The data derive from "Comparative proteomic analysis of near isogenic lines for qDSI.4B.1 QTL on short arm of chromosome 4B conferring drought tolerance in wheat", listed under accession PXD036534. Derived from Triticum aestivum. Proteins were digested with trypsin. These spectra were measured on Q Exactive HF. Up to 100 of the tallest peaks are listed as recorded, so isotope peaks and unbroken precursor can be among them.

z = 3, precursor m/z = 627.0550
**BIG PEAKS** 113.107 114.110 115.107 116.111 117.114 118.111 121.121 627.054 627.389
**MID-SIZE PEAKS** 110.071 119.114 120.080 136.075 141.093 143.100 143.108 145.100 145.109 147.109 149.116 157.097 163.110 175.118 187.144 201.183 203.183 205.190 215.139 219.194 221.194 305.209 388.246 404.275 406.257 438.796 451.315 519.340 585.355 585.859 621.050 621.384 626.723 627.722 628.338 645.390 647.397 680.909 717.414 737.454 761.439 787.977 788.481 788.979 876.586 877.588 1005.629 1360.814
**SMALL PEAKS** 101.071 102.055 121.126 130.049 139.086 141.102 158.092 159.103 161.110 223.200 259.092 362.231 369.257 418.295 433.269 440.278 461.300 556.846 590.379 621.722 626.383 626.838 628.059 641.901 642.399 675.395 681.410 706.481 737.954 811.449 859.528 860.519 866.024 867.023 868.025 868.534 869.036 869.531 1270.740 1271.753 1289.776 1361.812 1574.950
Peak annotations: 102.055 = immonium E, 113.107 = reporter ion, 114.110 = reporter ion, 115.107 = reporter ion, 116.111 = reporter ion, 117.114 = reporter ion, 118.111 = reporter ion, 119.114 = reporter ion, 121.121 = reporter ion, 158.092 = y1-NH3, 175.118 = y1, 305.209 = whole tag, 406.257 = b1, 438.796 = y5^2, 519.340 = b2, 590.379 = b3, 621.050 = parent-H2O^3, 621.384 = parent-H2O^3 isotope, 621.722 = parent-H2O^3 2nd isotope, 627.054 = parent^3, 627.389 = parent^3 isotope, 627.722 = parent^3 2nd isotope, 628.059 = parent^3 3rd isotope, 645.390 = y9^2, 647.397 = b4, 680.909 = y10^2, 681.410 = y10^2 isotope, 706.481 = y3, 737.454 = y11^2, 737.954 = y11^2 isotope, 761.439 = b5, 876.586 = y5, 877.588 = y5 isotope, 1005.629 = y6, 1289.776 = y9, 1360.814 = y10, 1361.812 = y10 isotope
Match: (itraq8)-TIAGNLEGLVK(itraq8)R
Probability correct: 99%
Calculated monoisotopic mass: 1878.1512 Da | Precursor error: -4.3 ppm | Matched intensity: 64% | Backbone bonds with an ion: 9 of 11 | Precursor neutral mass: 1878.143 Da | Residues the ladder does not order: G8-L9, V10-K11